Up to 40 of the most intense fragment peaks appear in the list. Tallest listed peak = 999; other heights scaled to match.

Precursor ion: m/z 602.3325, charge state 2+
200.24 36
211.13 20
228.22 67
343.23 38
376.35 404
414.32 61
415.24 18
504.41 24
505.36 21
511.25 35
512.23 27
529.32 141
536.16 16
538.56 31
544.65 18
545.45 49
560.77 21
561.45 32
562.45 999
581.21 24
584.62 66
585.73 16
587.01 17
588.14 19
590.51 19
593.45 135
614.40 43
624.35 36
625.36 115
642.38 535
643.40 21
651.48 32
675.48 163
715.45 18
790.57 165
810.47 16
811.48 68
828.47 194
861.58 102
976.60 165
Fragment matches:
- 376.35: y1+ +K[TMT6plex]
- 562.45: y2+ +W
- 675.48: y3+ +I
- 790.57: y4+ +D
- 861.58: y5+ +A
- 976.60: y6+ +D
- 228.22: b2+ +NL
- 343.23: b3+ +D
- 414.32: b4+ +A
- 529.32: b5+ +D
- 642.38: b6+ +I
- 828.47: b7+ +W
- 511.25: b5-H2O+
- 624.35: b6-H2O+
- 625.36: b6-NH3+
- 810.47: b7-H2O+
- 811.48: b7-NH3+
- 200.24: a2+
- 614.40: a6+
- 593.45: prec-H2O++
- 415.24: b4+ 13C
- 643.40: b6+ 13C
Suggested sequence: NLDADIWK[TMT6plex]
Confidence: very high, 99%
Other possibilities: nothing close
Mods: a TMT 6/10/11-plex tag on K8 | Elemental formula: C52[13C]4H87N12[15N]O16 | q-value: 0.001 | Protein match: E3 ubiquitin-protein ligase UBR4 (UBR4, Q5T4S7) | Residues: 4704-4711 | Species: Homo sapiens

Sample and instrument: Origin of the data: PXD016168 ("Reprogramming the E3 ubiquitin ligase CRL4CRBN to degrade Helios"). The specimen is from Homo sapiens. Sample details: run type: fraction series; strain: Jurkat; material: cells; health: T-cell acute lymphoblastic leukemia cell line; time: 4 hours; tmt channels: vehicle (DMSO) x3, ALV1 1 µM, ALV2 1 µM; fraction: 13. Proteolysis: trypsin. Acquisition: CID on Orbitrap Fusion Lumos. MS2 resolution: low (0.5 m/z tolerance).